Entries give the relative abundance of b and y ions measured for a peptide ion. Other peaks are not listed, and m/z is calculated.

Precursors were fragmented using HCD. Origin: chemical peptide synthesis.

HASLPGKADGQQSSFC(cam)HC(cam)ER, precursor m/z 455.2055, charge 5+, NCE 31
-----
(175.119 21) y1
(209.103 96) b2
(296.135 69) b3
(301.129 30) y4^2+
(304.162 13) y2
(354.849 6) b11^3+
(381.145 51) y5^2+
(381.716 10) b8^2+
(409.219 92) b4
(439.230 18) b9^2+
(454.679 39) y6^2+
(455.557 19) b14^3+
(464.192 59) y3
(467.741 22) b10^2+
(498.195 62) y7^2+
(506.272 7) b5
(531.770 25) b11^2+
(541.711 100) y8^2+
(563.294 15) b6
(595.799 10) b12^2+
(601.251 84) y4
(605.740 10) y9^2+
(761.282 50) y5
(908.350 12) y6
(995.382 9) y7
-----

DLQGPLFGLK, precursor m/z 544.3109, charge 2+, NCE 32
-----
(147.113 32) y1
(229.118 29) b2
(260.197 7) y2
(317.218 20) y3
(357.177 7) b3
(464.287 20) y4
(577.371 9) y5
(674.424 21) y6
(731.445 100) y7
(859.504 29) y8
-----

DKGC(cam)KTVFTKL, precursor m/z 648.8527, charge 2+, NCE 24
-----
(244.129 8) b2
(260.197 15) y2
(361.245 9) y3
(461.181 4) b4
(508.313 7) y4
(519.258 5) b9^2+
(527.292 6) y9^2+
(583.305 100) b10^2+
(589.276 7) b5
(591.339 37) y10^2+
(708.429 5) y6
(789.392 7) b7
(936.461 13) b8
(1037.508 17) b9
(1053.576 15) y9
-----